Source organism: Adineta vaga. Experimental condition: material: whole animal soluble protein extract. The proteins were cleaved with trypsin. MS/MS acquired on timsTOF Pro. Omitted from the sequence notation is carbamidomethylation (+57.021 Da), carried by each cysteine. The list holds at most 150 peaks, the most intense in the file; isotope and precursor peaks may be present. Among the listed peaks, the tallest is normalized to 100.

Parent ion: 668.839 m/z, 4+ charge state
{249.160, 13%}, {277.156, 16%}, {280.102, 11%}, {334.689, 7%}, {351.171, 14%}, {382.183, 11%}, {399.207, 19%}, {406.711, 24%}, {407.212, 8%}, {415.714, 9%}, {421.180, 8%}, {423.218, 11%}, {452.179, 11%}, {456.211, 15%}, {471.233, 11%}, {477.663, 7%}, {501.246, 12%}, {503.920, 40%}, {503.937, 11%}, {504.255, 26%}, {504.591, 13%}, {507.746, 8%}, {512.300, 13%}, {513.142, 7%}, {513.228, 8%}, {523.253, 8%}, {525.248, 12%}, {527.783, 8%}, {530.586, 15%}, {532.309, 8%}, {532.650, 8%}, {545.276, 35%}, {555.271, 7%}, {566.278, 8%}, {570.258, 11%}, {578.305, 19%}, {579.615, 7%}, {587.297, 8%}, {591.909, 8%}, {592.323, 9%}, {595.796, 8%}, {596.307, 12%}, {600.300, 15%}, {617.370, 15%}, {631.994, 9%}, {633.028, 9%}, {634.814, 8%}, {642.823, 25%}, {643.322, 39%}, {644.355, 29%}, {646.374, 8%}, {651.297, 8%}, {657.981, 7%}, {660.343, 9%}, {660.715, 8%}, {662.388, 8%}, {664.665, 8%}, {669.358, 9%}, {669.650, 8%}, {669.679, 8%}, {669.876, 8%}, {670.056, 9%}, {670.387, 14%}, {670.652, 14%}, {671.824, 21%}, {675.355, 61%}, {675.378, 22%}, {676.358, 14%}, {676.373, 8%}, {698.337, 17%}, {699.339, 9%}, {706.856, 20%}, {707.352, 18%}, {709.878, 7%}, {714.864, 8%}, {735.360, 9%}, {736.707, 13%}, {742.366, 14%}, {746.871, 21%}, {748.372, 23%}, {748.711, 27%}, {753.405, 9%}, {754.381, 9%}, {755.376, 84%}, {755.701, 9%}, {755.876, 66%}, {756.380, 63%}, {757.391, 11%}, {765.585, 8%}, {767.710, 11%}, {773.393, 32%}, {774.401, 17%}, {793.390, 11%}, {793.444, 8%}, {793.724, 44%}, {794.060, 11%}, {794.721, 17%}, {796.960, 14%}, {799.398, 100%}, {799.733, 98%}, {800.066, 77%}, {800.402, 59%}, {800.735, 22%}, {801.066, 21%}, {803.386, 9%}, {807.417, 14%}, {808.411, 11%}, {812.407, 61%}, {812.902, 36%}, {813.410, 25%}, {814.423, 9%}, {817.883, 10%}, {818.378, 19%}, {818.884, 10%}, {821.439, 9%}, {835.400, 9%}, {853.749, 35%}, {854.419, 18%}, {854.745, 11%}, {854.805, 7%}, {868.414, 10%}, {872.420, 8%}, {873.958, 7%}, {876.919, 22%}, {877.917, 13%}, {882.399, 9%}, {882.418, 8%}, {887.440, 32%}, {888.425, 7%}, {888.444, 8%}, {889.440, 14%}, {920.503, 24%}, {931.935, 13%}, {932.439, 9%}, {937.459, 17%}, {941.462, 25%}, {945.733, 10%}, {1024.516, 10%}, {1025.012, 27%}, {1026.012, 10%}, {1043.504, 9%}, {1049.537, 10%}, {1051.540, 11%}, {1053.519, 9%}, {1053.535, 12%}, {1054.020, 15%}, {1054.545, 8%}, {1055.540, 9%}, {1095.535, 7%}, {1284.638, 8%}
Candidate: IYPGHGPVVENPQETIEHYISHR [99%]
Modifications: none | Matched intensity: 49% | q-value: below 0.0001 | Observed mass: 2671.327 Da | Order not fixed by the main ion series: P3-G6, P7-V8, S21-R23
Fragment matches:
a2 249.160
b2 277.156
y3-NH3 382.183
y3 399.207
y6++ 406.711
y6++ iso1 407.212
internal-PQET 456.211
y7++ 471.233
internal-HYIS 501.246
y12+++ 503.920
y12+++ iso1 504.255
y12+++ iso2 504.591
y4 512.300
y8++ 527.783
y9++ 578.305
y10++ 642.823
y10++ iso1 643.322
y5 675.355
y5 iso1 676.358
y11-NH3++ 698.337
y11++ 706.856
y11++ iso1 707.352
y12-NH3++ 746.871
y12++ 755.376
y12++ iso1 755.876
y12++ iso2 756.380
y21+++ 799.398
y21+++ iso1 799.733
y21+++ iso2 800.066
y21+++ iso3 800.402
y13-H2O++ 803.386
y6 812.407
y6 iso1 813.410
b8 821.439
y22+++ 853.749
y14-NH3++ 868.414
y14++ 876.919
b9 920.503
y7 941.462
y17++ 1024.516
b10 1049.537
y10 1284.638